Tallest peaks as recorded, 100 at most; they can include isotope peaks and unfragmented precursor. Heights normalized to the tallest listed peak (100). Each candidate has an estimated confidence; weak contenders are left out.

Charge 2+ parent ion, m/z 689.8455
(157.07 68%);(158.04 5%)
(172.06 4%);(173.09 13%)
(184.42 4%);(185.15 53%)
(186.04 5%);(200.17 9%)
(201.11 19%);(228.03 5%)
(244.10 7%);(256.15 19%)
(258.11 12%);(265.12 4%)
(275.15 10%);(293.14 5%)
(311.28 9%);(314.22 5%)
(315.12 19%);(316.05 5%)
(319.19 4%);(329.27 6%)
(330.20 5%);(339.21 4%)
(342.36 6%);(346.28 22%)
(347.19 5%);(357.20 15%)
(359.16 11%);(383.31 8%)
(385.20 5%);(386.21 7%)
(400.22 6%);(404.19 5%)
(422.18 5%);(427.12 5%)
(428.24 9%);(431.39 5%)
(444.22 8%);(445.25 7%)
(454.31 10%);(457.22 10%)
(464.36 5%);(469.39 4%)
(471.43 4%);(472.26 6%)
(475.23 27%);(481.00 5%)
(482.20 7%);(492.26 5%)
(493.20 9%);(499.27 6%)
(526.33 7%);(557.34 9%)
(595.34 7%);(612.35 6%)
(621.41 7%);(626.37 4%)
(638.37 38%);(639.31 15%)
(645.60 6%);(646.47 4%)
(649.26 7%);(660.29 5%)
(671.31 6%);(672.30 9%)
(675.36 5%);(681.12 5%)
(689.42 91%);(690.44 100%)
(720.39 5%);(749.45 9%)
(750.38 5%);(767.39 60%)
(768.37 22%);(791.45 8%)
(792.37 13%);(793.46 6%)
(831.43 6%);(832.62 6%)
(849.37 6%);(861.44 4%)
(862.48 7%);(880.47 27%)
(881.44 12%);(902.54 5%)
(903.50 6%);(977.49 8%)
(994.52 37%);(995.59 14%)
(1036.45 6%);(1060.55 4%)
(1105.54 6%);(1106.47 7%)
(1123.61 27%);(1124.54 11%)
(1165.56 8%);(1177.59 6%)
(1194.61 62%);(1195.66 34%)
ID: AIAENIEYEAQK [confident]
Mods: none
Calculated monoisotopic mass: 1377.6776 Da
Precursor mass error: -0.8 ppm
Cleavages seen: 9 of 11
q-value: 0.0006
Peak annotations:
  157.07 a(2)
  1194.61 y(10)
  767.39 y(6)
  185.15 b(2)
  638.37 y(5)
  994.52 y(8)
  1195.66 y(10) isotope
  1123.61 y(9)
  880.47 y(7)
  475.23 y(4)
  768.37 y(6) isotope
  346.28 y(3)
  256.15 b(3)
  357.20 a(4)
  639.31 y(5) isotope
  995.59 y(8) isotope
  881.44 y(7) isotope
  1124.54 y(9) isotope
  457.22 y(4)-H2O
  275.15 y(2)
  977.49 y(8)-NH3
  862.48 y(7)-H2O
  595.34 b(6)-NH3
  482.20 b(5)-NH3
  1105.54 y(9)-H2O
  612.35 b(6)
  499.27 b(5)
  1177.59 y(10)-NH3
  385.20 b(4)
  471.43 a(5)

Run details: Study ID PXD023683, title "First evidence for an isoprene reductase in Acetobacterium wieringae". An anaerobic enrichment culture dominated by Acetobacterium wieringae (with a minor Comamonas sp.) was grown on H2/bicarbonate with or without isoprene to find proteins involved in isoprene reduction to methylbutene. Label-free comparative metaproteomics of replicate cultures from both conditions was combined with metagenome-assembled genomes. Conditions of this sample: organism: enrichment culture (Acetobacterium wieringae and Comamonas sp.); material: cells; medium: H2/bicarbonate minimal medium; treatment: isoprene; time: 10 days. The proteins underwent trypsin digestion. Acquired on Orbitrap Fusion Lumos with HCD. Fragment m/z values are accurate only to about 0.5.